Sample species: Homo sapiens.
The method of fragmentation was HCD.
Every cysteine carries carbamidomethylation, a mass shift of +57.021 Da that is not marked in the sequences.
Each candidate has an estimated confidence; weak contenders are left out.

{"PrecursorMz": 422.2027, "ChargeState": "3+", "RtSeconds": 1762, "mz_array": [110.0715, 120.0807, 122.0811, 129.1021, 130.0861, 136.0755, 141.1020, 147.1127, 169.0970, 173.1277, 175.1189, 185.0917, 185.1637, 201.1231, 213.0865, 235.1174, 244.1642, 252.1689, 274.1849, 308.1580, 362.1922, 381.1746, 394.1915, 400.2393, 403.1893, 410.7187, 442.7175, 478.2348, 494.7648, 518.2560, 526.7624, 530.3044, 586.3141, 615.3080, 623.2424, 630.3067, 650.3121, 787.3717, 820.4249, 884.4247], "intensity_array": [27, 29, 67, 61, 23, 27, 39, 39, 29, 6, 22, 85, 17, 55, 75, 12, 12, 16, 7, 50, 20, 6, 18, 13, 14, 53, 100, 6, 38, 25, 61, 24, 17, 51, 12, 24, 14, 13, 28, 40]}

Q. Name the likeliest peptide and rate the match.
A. PDPAPHM[+15.9949]ENLK (almost certain, 98%)

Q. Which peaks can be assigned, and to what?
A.
442.7175  y7 2+
185.0917  a2
213.0865  b2
526.7624  y9 2+
129.1021  y1-H2O
410.7187  y7-CH4SO 2+
884.4247  y7
147.1127  y1
141.1020  int(PA-CO)
494.7648  y9-CH4SO 2+
169.0970  int(PA)
820.4249  y7-CH4SO
110.0715  imm. H
518.2560  y9-NH3 2+
130.0861  y1-NH3
362.1922  y6-CH4SO 2+
394.1915  y6 2+
586.3141  y5-CH4SO
650.3121  y5
787.3717  y6
235.1174  int(PH)
381.1746  b4
478.2348  b5

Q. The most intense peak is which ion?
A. The identity of the m/z 442.7175 peak is y7 2+: the last 7 residues (PHMENLK), charge 2+.

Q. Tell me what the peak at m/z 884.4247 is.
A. That peak, m/z 884.4247, is y7: the last 7 residues (PHMENLK), charge 1+.

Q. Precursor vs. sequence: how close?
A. Theory gives m/z 422.2045; the error is then -4.3 ppm.

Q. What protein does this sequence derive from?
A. Kinetochore-associated protein NSL1 homolog (NSL1, Q96IY1), residues 164 to 174.